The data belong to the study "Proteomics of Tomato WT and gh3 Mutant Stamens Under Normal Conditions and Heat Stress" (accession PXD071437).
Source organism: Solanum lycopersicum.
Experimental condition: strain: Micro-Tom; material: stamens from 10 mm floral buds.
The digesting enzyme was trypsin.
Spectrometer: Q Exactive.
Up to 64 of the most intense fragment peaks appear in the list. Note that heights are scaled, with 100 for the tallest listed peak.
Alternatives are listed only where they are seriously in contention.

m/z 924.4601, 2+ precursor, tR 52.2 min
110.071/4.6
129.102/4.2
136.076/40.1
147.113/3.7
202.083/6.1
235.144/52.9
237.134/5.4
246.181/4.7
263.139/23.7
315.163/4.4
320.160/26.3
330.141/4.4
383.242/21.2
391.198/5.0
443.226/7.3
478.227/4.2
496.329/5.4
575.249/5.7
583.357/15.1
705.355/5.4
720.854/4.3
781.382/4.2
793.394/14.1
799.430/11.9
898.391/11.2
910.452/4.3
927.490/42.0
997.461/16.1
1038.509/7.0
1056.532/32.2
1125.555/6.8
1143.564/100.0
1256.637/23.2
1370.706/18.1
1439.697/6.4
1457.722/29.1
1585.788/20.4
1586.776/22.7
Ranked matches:
#1 YVGASNLSEGASESLHVK (near certain, 99%)
Mods: none
Molecular formula: C79H126N22O29
Matched intensity: 84%
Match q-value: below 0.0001
Labelled peaks: immonium H (110.071) | y1-H2O (129.102) | immonium Y (136.076) | y1 (147.113) | int. SN (202.083) | a2 (235.144) | int. HV (237.134) | y2 (246.181) | b2 (263.139) | b3 (320.160) | int. GASN (330.141) | y3 (383.242) | b4 (391.198) | b5 (478.227) | y4 (496.329) | b6-NH3 (575.249) | y5 (583.357) | b7 (705.355) | y14-NH3²⁺ (720.854) | y16²⁺ (793.394) | y7 (799.430) | y9 (927.490) | y10 (1056.532) | y11-H2O (1125.555) | y11 (1143.564) | y12 (1256.637) | y14 (1457.722) | y16 (1585.788)